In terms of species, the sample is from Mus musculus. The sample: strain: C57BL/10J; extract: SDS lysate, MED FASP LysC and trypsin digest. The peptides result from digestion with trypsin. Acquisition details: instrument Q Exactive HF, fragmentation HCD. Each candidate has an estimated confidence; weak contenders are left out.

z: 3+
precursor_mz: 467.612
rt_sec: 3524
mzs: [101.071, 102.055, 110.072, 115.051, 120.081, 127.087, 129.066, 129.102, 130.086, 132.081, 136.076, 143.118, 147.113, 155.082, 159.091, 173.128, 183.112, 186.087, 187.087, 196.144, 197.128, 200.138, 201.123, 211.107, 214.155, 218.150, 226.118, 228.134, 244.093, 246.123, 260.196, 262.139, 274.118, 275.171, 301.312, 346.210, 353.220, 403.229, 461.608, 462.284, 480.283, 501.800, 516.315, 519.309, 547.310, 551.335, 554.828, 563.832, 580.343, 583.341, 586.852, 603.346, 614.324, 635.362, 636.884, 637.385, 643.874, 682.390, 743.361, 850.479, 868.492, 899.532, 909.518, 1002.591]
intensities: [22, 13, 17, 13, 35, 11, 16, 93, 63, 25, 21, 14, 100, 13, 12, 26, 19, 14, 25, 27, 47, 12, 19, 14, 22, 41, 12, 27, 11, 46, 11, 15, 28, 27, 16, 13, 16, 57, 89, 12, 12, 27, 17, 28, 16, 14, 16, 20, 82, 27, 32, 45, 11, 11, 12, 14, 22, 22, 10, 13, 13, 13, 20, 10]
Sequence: QLSLRTVSLGAGAK (near certain)
Modified residues: none
Elemental formula: C60H109N19O19
Calculated monoisotopic mass: 1399.8147 Da
Share of listed intensity explained: 55%
Backbone bonds with an ion: 10 of 13
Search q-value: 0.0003
Neutral mass: 1399.814 Da
Termini: one end was not made by the enzyme
Peak assignments:
147.113 y1
218.150 y2
275.171 y3
346.210 y4
403.229 y5
516.315 y6
603.346 y7
480.283 y10(2+)
580.343 y12(2+)
636.884 y13(2+)
563.832 b11(2+)
129.102 y1-H2O
130.086 y1-NH3
200.138 y2-H2O
201.123 y2-NH3
682.390 b6-NH3
868.492 b8-NH3
519.309 b10-H2O(2+)
554.828 b11-H2O(2+)
583.341 b12-H2O(2+)
101.071 a1
214.155 a2
461.608 parent-H2O(3+)
129.066 internal GA
186.087 internal GAG
637.385 y13(2+) M+1